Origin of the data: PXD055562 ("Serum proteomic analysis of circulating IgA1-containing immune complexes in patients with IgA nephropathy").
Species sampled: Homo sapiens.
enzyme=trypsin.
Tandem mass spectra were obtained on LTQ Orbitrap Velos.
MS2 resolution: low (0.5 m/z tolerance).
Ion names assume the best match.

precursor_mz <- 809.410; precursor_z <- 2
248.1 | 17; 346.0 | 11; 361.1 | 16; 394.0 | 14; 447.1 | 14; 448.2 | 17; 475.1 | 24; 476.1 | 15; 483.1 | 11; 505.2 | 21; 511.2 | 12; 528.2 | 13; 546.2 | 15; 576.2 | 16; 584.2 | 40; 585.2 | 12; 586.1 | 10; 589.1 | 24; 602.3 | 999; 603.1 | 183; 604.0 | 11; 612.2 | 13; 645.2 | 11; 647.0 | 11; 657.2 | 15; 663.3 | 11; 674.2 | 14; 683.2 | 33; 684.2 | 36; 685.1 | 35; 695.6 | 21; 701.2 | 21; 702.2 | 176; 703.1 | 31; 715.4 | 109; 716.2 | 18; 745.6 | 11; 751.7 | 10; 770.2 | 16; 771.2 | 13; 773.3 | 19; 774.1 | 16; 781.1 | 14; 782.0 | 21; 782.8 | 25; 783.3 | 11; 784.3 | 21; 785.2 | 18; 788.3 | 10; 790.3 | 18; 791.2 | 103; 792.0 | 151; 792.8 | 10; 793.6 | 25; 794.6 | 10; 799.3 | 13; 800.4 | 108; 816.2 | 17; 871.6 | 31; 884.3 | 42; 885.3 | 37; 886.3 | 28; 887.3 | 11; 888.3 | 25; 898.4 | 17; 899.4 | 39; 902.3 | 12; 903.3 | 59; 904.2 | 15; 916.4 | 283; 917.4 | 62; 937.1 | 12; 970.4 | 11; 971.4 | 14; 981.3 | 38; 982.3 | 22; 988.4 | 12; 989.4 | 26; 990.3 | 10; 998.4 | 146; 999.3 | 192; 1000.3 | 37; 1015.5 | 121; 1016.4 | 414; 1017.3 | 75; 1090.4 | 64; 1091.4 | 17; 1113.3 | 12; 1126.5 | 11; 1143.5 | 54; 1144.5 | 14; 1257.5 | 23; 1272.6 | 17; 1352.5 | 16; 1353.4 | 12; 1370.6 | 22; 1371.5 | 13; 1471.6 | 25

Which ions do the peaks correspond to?
y5 (505.2), y6 +P (602.3), y7 +L (715.4), y9 +NS (916.4), y10 +V (1015.5), y11 +Q (1143.5), y13(2+) +EE (701.2), b4 (475.1), b5 +Q (603.1), b6 +V (702.2), b8 +NS (903.3), b9 +L (1016.4), b12 +PGS (1257.5), b13 +I (1370.6), b14 +T (1471.6), y6-H2O (584.2), y8-H2O (784.3), y9-NH3 (899.4), b6-H2O (684.2), b9-H2O (998.4), b9-NH3 (999.3), precursor-H2O(2+) (800.4), b5 isotope (604.0), b6 isotope (703.1), y7 isotope (716.2), b8 isotope (904.2), y9 isotope (917.4), b9-NH3 isotope (1000.3), b9 isotope (1017.3), y11 isotope (1144.5), b13 isotope (1371.5)

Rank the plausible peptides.
ICEEQVNSLPGSITK, secure, 99%

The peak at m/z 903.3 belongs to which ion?
m/z 903.3 represents b8, namely the first 8 residues (ICEEQVNS), charge 1+.

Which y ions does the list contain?
y5, y6, y7, y9, y10, y11 and y13.

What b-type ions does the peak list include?
b4, b5, b6, b8, b9, b12, b13 and b14.

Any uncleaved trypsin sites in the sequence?
Missed sites: 0.